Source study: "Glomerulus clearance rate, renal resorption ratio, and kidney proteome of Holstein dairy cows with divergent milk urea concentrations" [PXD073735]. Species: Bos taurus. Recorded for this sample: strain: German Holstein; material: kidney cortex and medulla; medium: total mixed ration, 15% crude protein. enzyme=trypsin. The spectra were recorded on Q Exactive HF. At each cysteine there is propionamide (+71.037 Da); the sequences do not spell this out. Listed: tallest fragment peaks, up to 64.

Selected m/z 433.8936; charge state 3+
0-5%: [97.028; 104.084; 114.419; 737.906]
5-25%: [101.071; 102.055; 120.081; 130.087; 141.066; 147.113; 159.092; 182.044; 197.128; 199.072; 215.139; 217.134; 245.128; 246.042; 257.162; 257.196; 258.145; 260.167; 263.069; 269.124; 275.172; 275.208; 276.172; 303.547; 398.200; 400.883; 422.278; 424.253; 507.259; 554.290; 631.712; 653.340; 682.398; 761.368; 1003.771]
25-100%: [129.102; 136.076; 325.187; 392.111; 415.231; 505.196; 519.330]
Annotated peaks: Imm-E 102.06 | Imm-F 120.08 | y1-H2O 129.10 | y1-NH3 130.09 | Imm-Y 136.08 | y1 147.11 | b2-CH4SO 199.07 | int. PF-CO 217.13 | int. PF 245.13 | y2-H2O 257.20 | y4++ 260.17 | b2 263.07 | y2 275.21 | int. FK 276.17 | b3 392.11 | y3 422.28 | b4 505.20 | y4 519.33 | y5 682.40
Likeliest peptide: DM(+15.99)ELIYPFKK
ID confidence: 0.99
Mods: oxidation on M2
Calculated monoisotopic mass: 1298.6581 Da
Mass error: +0.7 ppm
Matched intensity: 58%
Bond coverage: 8 of 9
Source protein: Epoxide hydrolase 1 (EPHX1, A0A3Q1M9R4)
Residues: 337-346
Protein's organism: Bos taurus
Observed mass: 1298.659 Da
Residues whose order the peaks leave open: D1-M2